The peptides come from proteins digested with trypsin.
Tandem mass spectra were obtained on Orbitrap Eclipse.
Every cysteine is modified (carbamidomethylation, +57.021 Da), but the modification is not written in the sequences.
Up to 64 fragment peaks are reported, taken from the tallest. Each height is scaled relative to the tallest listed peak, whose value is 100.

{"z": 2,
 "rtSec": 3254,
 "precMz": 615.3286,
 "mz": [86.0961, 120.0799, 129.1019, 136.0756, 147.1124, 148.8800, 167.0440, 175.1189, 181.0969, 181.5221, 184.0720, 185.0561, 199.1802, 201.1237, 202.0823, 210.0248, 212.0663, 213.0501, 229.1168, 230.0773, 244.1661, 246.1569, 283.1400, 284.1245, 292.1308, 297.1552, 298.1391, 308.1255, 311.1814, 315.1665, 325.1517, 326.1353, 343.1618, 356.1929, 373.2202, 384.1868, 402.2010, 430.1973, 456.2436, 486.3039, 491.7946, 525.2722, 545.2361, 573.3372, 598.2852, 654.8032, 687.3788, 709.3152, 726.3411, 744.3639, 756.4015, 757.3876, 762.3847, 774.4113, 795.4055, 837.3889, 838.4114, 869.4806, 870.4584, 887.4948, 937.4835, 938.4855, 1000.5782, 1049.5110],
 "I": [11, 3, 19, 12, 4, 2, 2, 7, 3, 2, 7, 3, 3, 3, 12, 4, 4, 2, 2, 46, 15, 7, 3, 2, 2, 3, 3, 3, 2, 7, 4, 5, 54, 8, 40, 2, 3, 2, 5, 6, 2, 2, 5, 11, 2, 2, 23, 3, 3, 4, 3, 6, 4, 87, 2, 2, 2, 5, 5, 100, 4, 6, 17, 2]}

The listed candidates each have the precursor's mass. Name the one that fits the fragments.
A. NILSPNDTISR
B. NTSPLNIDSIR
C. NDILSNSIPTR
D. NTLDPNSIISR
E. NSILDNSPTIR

Best fit: C
Matched ions (b and y): 1 for A, 1 for B, 11 for C, 1 for D and 7 for E.

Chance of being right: 99%
Fragment ions: 175.1189 y1, 373.2202 y3, 486.3039 y4, 573.3372 y5, 687.3788 y6, 774.4113 y7, 887.4948 y8, 1000.5782 y9, 230.0773 b2, 343.1618 b3, 456.2436 b4, 356.1929 y3-NH3, 756.4015 y7-H2O, 757.3876 y7-NH3, 869.4806 y8-H2O, 212.0663 b2-H2O, 213.0501 b2-NH3, 325.1517 b3-H2O, 326.1353 b3-NH3, 525.2722 b5-H2O, 726.3411 b7-H2O, 202.0823 a2, 315.1665 a3, 201.1237 internal LS, 229.1168 internal DI, 402.2010 internal LSNS, 86.0961 imm. L/I